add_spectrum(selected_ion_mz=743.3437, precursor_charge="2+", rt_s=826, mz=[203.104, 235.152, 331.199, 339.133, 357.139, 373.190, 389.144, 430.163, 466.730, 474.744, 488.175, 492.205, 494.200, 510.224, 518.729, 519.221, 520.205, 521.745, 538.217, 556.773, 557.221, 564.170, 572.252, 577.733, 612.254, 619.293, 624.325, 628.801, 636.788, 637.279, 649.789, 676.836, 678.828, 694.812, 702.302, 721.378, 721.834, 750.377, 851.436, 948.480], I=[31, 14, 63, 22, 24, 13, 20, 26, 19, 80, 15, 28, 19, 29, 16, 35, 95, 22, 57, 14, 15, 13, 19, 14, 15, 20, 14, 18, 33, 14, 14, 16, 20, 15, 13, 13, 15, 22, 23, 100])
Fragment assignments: 331.199 [y_3 +PSK]; 750.377 [y_6 +QQY]; 851.436 [y_7 +T]; 948.480 [y_8 +P]; 474.744 [y_8 2+]; 678.828 [y_12 2+]; 538.217 [b_5]; 619.293 [y_11-H2O 2+]; 357.139 [b_4-H2O]; 520.205 [b_5-H2O]; 203.104 [a_2]; 510.224 [a_5]
Candidate: ETGSYPTQQYPSK (prob. 0.90)
Formula: C65H96N16O24; Calculated monoisotopic mass: 1484.6783 Da; Error: -3.7 ppm; Intensity explained: 53%; Bonds covered: 5 of 12; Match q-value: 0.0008; From protein: P24 oleosin (LOC101509783, A0A1S2XJM3); Position in protein: 17-29; Organism: Cicer arietinum; Precursor neutral mass: 1484.673 Da; Cleavage: one end was not made by the enzyme; Order not shown by the fragments: T2-Y5, Q8-Y10, P11-K13

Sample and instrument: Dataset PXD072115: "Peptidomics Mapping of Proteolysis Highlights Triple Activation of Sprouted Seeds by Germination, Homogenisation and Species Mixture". Tandem mass spectra were obtained on timsTOF Pro.